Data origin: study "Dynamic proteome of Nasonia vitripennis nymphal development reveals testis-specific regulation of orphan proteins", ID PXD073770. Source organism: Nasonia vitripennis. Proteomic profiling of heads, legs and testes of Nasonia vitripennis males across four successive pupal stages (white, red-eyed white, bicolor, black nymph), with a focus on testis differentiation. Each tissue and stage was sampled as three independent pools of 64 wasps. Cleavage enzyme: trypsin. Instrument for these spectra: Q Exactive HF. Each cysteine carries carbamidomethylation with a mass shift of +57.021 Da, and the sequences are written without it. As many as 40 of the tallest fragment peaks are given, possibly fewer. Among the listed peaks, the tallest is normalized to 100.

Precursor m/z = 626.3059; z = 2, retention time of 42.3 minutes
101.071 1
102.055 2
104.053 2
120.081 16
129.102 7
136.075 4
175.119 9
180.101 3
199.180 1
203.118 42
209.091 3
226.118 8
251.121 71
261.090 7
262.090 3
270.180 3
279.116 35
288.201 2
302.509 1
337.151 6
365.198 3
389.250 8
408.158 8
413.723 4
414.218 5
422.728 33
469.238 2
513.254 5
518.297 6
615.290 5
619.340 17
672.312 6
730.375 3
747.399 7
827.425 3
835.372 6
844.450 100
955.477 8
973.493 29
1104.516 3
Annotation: 175.119 -> y(1) +R | 288.201 -> y(2) +I | 389.250 -> y(3) +T | 518.297 -> y(4) +E | 619.340 -> y(5) +T | 747.399 -> y(6) +Q | 844.450 -> y(7) +P | 422.728 -> y(7) 2+ | 973.493 -> y(8) +E | 279.116 -> b(2) +FM | 408.158 -> b(3) +E | 730.375 -> y(6)-NH3 | 365.198 -> y(6)-H2O 2+ | 827.425 -> y(7)-NH3 | 413.723 -> y(7)-H2O 2+ | 414.218 -> y(7)-NH3 2+ | 955.477 -> y(8)-H2O | 251.121 -> a(2) | 226.118 -> int PQ | 261.090 -> int ME | 101.071 -> Imm-Q | 102.055 -> Imm-E | 104.053 -> Imm-M | 120.081 -> Imm-F
Shortlist:
  FMEPQTETIR (0.99)
Formula: C54H86N14O18S
Theoretical neutral mass: 1250.5965 Da
Precursor error: +0.6 ppm
Explained intensity: 79%
Source protein: Ferritin (100122197, A0A7M7R1Q0)
Location: 180-189
Species: Nasonia vitripennis
Precursor neutral mass: 1250.597 Da
Looks chimeric with: GVLM[Oxidation]YGPPGCGK/2 at m/z 626.30, with 270.180 -> b(3) | 615.290 -> y(6) | 672.312 -> y(7) | 835.372 -> y(8)